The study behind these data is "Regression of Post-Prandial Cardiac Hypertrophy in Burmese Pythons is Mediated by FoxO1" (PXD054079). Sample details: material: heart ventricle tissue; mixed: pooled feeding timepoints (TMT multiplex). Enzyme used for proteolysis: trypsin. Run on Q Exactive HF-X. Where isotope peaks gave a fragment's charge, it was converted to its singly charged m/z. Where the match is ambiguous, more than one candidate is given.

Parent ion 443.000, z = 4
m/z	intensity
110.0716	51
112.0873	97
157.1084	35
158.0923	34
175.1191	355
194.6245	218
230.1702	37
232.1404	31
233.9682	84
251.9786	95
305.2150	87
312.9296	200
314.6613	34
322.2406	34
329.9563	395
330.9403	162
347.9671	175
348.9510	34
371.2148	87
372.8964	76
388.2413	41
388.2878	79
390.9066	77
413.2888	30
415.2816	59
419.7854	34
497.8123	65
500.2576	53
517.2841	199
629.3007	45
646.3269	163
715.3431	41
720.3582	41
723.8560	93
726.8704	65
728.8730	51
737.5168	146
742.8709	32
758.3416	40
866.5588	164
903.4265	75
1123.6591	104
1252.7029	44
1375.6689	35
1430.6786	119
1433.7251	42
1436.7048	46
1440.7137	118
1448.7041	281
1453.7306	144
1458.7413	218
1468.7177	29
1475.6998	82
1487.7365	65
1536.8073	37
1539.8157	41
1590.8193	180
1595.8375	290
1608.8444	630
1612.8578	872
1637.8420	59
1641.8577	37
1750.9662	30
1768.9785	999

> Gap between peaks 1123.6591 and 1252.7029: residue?
Gap 129.0438: glutamate (E), residue mass 129.0426.

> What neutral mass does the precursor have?
Taking the proton mass 1.00728 off the m/z and then multiplying by 4 gives 1767.971 Da.

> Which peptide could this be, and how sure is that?
* (tmtpro)-K(tmtpro)EQEEEGRR | 0.99

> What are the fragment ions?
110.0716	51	?
112.0873	97	immonium R-NH3
157.1084	35	y1-H2O+
158.0923	34	y1-NH3+
175.1191	355	y1+
194.6245	218	y3++
230.1702	37	?
232.1404	31	?
233.9682	84	?
251.9786	95	?
305.2150	87	intact tag
312.9296	200	?
314.6613	34	y5-H2O++
322.2406	34	?
329.9563	395	?
330.9403	162	?
347.9671	175	?
348.9510	34	?
371.2148	87	y3-NH3+
372.8964	76	?
388.2413	41	y3+
388.2878	79	?
390.9066	77	?
413.2888	30	?
415.2816	59	?
419.7854	34	?
497.8123	65	b3++
500.2576	53	y4-NH3+
517.2841	199	y4+
629.3007	45	y5-NH3+
646.3269	163	y5+
715.3431	41	?
720.3582	41	?
723.8560	93	?
726.8704	65	?
728.8730	51	?
737.5168	146	b1+
742.8709	32	?
758.3416	40	y6-NH3+
866.5588	164	b2+
903.4265	75	y7+
1123.6591	104	b4+
1252.7029	44	b5+
1375.6689	35	?
1430.6786	119	?
1433.7251	42	?
1436.7048	46	?
1440.7137	118	?
1448.7041	281	?
1453.7306	144	?
1458.7413	218	?
1468.7177	29	?
1475.6998	82	?
1487.7365	65	?
1536.8073	37	?
1539.8157	41	?
1590.8193	180	?
1595.8375	290	?
1608.8444	630	?
1612.8578	872	?
1637.8420	59	?
1641.8577	37	?
1750.9662	30	?
1768.9785	999	parent+